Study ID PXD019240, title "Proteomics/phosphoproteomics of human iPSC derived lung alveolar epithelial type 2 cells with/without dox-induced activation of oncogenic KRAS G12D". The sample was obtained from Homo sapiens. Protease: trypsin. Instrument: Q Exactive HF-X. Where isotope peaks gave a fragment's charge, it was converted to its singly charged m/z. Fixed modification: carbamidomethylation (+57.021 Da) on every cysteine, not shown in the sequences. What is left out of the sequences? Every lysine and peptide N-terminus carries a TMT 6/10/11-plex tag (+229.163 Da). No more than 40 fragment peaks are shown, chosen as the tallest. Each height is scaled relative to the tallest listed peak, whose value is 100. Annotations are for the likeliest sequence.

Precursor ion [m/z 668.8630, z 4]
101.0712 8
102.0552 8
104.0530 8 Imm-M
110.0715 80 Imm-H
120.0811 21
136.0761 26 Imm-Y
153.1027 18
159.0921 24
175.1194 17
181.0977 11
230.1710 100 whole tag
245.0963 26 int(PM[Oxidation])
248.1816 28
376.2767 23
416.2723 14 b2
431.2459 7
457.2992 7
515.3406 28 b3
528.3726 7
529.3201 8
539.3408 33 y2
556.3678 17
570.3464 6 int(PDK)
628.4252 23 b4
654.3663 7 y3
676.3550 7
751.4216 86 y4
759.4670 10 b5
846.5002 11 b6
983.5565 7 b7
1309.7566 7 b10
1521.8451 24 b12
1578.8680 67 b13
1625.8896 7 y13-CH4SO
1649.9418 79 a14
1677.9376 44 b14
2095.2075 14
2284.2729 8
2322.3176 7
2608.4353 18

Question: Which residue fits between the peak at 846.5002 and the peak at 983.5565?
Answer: The step is 137.0563; histidine (H) has residue mass 137.0589 and matches it.

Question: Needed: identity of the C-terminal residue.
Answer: Residue: tyrosine (Y).

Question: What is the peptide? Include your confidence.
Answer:
1. SVVLMSHLGRPDGVPM[Oxidation]PDKY	98%

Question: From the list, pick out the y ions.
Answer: y2, y3 and y4.

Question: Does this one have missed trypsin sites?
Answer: Total missed: 1 (after K19).